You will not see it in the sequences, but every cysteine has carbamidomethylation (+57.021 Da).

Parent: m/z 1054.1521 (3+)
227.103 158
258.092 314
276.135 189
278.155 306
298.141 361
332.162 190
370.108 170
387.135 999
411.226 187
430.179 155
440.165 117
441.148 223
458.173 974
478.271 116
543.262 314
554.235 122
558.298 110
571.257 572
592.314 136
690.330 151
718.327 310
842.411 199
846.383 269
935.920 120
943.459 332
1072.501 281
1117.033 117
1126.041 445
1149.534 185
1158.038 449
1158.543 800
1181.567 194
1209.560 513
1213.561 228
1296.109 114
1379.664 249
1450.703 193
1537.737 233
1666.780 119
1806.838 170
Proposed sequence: CPEALFQPSFLGM(+15.99)ESAGIHETSYNSIMK - firm
Modified residues: oxidation on M13; Formula: C138H210N34O45S3; Precursor error: -0.2 ppm; Share of listed intensity explained: 92%; Bonds covered: 18 of 27; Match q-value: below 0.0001; Measured neutral mass: 3159.434 Da; Residues the ladder does not order: C1-P2, P8-L11, G12-M13, G17-I18, S22-Y23, S25-I26, M27-K28
Peak labels:
227.103 158 internal PE
258.092 314 b2
276.135 189 internal FQ
278.155 306 y2
298.141 361 internal PEA
332.162 190 internal PSF
370.108 170 n/a
387.135 999 b3
411.226 187 internal PEAL
430.179 155 a4
440.165 117 b4-H2O
441.148 223 n/a
458.173 974 b4
478.271 116 y4
543.262 314 a5
554.235 122 n/a
558.298 110 internal PEALF
571.257 572 b5
592.314 136 y5
690.330 151 a6
718.327 310 b6
842.411 199 y7
846.383 269 b7
935.920 120 y17++
943.459 332 y8
1072.501 281 y9
1117.033 117 n/a
1126.041 445 y21-CH4SO++
1149.534 185 y21-NH3++
1158.038 449 y21++
1158.543 800 y21++ iso1
1181.567 194 n/a
1209.560 513 y10
1213.561 228 y22-NH3++
1296.109 114 n/a
1379.664 249 y12
1450.703 193 y13
1537.737 233 y14
1666.780 119 y15
1806.838 170 y17-CH4SO

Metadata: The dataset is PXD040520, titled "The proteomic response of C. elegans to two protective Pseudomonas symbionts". Sampled organism(s): Caenorhabditis elegans. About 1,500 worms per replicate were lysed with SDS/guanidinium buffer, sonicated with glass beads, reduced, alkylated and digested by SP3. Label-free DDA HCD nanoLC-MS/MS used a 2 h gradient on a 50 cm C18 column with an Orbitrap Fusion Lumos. Recorded for this sample: material: whole body; genotype: wild type; treatment: Escherichia coli OP50 (control); time: 12 h post L4 (young adult); medium: peptone-free medium plates. Protease: trypsin. Instrument: Orbitrap Fusion Lumos, HCD.